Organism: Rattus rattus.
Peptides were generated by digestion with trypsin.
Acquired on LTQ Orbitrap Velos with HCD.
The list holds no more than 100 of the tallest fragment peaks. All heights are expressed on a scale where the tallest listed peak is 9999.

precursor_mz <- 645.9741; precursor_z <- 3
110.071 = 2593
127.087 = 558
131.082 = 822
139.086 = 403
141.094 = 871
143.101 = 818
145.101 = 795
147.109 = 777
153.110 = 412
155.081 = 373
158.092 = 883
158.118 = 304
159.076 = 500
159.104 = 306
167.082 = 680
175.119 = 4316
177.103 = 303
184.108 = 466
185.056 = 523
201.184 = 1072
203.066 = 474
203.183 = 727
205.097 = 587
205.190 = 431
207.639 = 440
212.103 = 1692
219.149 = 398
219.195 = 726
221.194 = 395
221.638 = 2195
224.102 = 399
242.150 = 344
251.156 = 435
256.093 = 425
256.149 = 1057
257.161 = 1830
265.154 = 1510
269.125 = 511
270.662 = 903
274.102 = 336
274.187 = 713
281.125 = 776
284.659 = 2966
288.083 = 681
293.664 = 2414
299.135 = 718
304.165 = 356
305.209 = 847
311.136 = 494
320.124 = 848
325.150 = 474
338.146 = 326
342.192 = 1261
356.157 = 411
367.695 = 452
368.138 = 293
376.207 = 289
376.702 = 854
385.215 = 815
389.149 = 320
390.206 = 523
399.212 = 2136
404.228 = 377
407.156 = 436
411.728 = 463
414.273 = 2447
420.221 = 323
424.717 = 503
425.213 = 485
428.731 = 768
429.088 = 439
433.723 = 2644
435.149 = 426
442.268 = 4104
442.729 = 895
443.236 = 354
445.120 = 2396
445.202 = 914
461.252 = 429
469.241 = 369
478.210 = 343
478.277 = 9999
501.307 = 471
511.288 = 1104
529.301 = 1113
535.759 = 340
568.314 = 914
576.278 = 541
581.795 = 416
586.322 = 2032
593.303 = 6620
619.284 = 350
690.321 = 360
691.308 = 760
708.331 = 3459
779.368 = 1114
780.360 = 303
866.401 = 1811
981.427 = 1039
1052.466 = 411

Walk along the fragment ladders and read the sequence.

Converting the precursor at m/z 645.9741 (3+) to neutral mass gives 1934.900 Da.

y ions, from the C-terminus, starting at water plus a proton (19.018):
y1 175.119: +156.101 = R
y2 274.187: +99.068 = V
y4 478.277: +204.090 = a gap (could be F + G, in either order)
y5 593.303: +115.026 = D
y6 708.331: +115.028 = maybe D
y7 779.368: +71.037 = A
y8 866.401: +87.033 = S
y9 981.427: +115.026 = D
y10 1052.466: +71.039 = A
Step from the last y ion to MH+: 883.44 = a gap, left open

b-ion series, N-terminus onward, starting at 1.007 (a proton):
b1 442.268: +441.261 = H with the terminal +304.21
b2 529.301: +87.033 = S
b3 586.322: +57.021 = G

Joining the ladders at b 586.322 and y 1052.466: 298.13 = a gap, left open

From these steps alone: (itraq8)-HSG[298.13]ADSA[115.028]D[204.090]VR.

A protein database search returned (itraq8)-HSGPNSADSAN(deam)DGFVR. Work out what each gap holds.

PNS weighs 298.128, for the gap of 298.13.
N(deam) weighs 115.027, for the gap of 115.028.
GF weighs 204.090, for the gap of 204.090.
Its calculated mass is 1934.903 Da, and the precursor gives 1934.900.

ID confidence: 0.99
Peak assignments:
y1 175.119
y2 274.187
y4 478.277
y5 593.303
y6 708.331
y7 779.368
y8 866.401
y9 981.427
y10 1052.466
b1 442.268
b1^2 221.638
b2 529.301
b2^2 265.154
b3 586.322
b3^2 293.664
b4^2 342.192
b5^2 399.212
b6^2 442.729
b8^2 535.759
y1-NH3 158.092
y2-NH3 257.161
y3-NH3 404.228
y4-NH3 461.252
y5-NH3 576.278
y6-H2O 690.321
y6-NH3 691.308
b2-H2O 511.288
b2-H2O^2 256.149
b3-H2O 568.314
b3-H2O^2 284.659
b5-H2O^2 390.206
b6-H2O^2 433.723
b7-H2O^2 469.241
a1 414.273
a2 501.307
GP-CO internal 127.087
SA-CO internal 131.082
GP internal 155.081
SA internal 159.076
GF-CO internal 177.103
PN-CO internal 184.108
DS-H2O internal 185.056
DS internal 203.066
GF internal 205.097
PN internal 212.103
SAD-H2O internal 256.093
GPN internal 269.125
SAD internal 274.102
PNS-H2O internal 281.125
N(deam)DG internal 288.083
PNS internal 299.135
GFV internal 304.165
DGF internal 320.124
SGPN internal 356.157
N(deam)DGF internal 435.149
imm(H) 110.071
tag ion 305.209
b6^2+i 443.236
y7+i 780.360